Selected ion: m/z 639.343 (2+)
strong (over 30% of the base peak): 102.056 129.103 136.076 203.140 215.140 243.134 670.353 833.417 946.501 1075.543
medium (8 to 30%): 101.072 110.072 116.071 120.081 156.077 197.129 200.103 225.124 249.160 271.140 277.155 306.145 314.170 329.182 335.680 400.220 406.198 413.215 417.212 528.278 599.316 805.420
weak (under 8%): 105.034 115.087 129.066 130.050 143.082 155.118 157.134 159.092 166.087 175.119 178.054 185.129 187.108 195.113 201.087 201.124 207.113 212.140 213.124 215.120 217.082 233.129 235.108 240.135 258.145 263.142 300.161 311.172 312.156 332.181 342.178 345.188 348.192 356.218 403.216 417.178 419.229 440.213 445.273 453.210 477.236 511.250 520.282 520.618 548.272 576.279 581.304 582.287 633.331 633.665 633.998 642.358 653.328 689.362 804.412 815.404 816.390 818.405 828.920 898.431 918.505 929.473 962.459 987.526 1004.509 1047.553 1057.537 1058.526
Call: KEAAQAAYIELA [99%]
Modified residues: none | Molecular formula: C57H92N14O19 | Backbone bonds with an ion: 9 of 11 | Protein match: ACB domain-containing protein (BOX15_Mlig011452g1, A0A267GI81) | Position in protein: 64-75 | Residues whose order the peaks leave open: K1-E2, L11-A12
Ion assignments: 101.07 (immonium Q), 102.06 (immonium E), 115.09 (AA-CO internal), 136.08 (immonium Y), 143.08 (AA internal), 185.13 (y(2)-H2O), 200.10 (AQ internal), 201.09 (EA internal), 203.14 (y(2)), 207.11 (AY-CO internal), 215.14 (IE-CO internal), 225.12 (IE-H2O internal), 235.11 (AY internal), 240.14 (b(2)-H2O), 243.13 (IE internal), 249.16 (YI-CO internal), 258.15 (b(2)), 271.14 (AAQ internal), 277.16 (YI internal), 300.16 (b(6)^2), 306.15 (AAY internal), 311.17 (b(3)-H2O), 312.16 (b(3)-NH3), 314.17 (y(3)-H2O), 329.18 (b(3)), 332.18 (y(3)), 335.68 (b(7)^2), 342.18 (AAQA internal), 348.19 (AYI internal), 356.22 (IEL internal), 400.22 (b(4)), 406.20 (YIE internal), 417.21 (b(8)^2), 419.23 (AAYI internal), 477.24 (AYIE internal), 511.25 (b(5)-NH3), 528.28 (b(5)), 581.30 (b(6)-H2O), 582.29 (b(6)-NH3), 599.32 (b(6)), 642.36 (a(7)), 653.33 (b(7)-NH3), 670.35 (b(7)), 805.42 (a(8)), 815.40 (b(8)-H2O), 816.39 (b(8)-NH3), 833.42 (b(8)), 918.51 (a(9)), 929.47 (b(9)-NH3), 946.50 (b(9)), 1047.55 (a(10)), 1057.54 (b(10)-H2O), 1058.53 (b(10)-NH3), 1075.54 (b(10))

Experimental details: The biological material was derived from Macrostomum lignano. Recorded for this sample: strain: DV1; material: tail tissue; extract: deglycosylated. enzyme=Lys-N. Measured on Q Exactive (HCD).